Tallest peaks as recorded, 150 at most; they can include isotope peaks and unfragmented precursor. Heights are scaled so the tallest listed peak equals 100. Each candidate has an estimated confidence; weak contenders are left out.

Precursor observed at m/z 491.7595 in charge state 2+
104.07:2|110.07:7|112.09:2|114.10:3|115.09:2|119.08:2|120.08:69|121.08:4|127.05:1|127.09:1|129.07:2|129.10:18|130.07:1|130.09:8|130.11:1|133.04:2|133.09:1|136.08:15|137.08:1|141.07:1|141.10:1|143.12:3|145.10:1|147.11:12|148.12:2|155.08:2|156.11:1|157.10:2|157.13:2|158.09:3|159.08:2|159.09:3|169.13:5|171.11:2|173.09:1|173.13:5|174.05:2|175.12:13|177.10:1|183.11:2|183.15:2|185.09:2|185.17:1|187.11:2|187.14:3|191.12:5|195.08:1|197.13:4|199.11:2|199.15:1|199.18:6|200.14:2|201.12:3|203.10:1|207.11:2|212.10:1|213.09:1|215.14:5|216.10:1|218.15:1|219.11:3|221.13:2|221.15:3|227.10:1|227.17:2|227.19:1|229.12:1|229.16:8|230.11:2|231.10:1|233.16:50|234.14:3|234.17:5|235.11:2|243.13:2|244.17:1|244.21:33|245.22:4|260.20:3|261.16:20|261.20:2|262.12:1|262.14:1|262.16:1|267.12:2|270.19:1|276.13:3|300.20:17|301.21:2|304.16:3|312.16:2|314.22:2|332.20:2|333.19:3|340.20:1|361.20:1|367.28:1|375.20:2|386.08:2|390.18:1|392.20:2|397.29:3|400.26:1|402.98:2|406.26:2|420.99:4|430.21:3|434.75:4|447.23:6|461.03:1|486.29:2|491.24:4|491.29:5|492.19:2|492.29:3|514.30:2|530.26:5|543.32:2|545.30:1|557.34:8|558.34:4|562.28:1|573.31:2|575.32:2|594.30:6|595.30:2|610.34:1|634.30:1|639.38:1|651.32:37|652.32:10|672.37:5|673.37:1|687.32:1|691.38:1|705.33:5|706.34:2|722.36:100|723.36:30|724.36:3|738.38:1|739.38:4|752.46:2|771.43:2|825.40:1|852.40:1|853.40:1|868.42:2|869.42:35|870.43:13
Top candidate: IFAGFNGTR
Match probability: 99%
Other possibilities: -
Mods: none
Calculated monoisotopic mass: 981.5032 Da
Explained intensity: 56%
From protein: Signal recognition particle receptor alpha subunit, putative (EHI_200840, C4M3Y9)
Species: Entamoeba histolytica
Neutral mass: 981.504 Da
Residues the ladder does not order: G7-T8
Explained peaks: 112.09 is imm(R-NH3), 120.08 is imm(F), 121.08 is imm(F) iso1, 129.07 is int. AG, 141.07 is int. GT-H2O, 158.09 is y1-NH3, 159.08 is int. GT, 175.12 is y1, 191.12 is int. FA-CO, 219.11 is int. FA, 233.16 is a2, 234.17 is a2 iso1, 261.16 is b2, 262.12 is int. FN, 276.13 is int. FAG, 332.20 is b3, 333.19 is y3, 390.18 is int. AGFN, 430.21 is y4-NH3, 447.23 is y4, 594.30 is y5, 595.30 is y5 iso1, 634.30 is y6-NH3, 651.32 is y6, 652.32 is y6 iso1, 705.33 is y7-NH3, 706.34 is y7-NH3 iso1, 722.36 is y7, 723.36 is y7 iso1, 724.36 is y7 iso2, 852.40 is y8-NH3, 853.40 is y8-NH3 iso1, 869.42 is y8, 870.43 is y8 iso1

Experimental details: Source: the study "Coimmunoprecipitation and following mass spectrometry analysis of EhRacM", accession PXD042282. Derived from Entamoeba histolytica HM-1:IMSS. Recorded for this sample: strain: HM-1:IMSS; material: trophozoites; genotype: HA-EhRacM overexpression; treatment: DSP crosslinking; medium: BIS medium; extract: anti-HA co-immunoprecipitation eluate. Peptides were produced with trypsin as the protease. These spectra were measured on Orbitrap Fusion Lumos.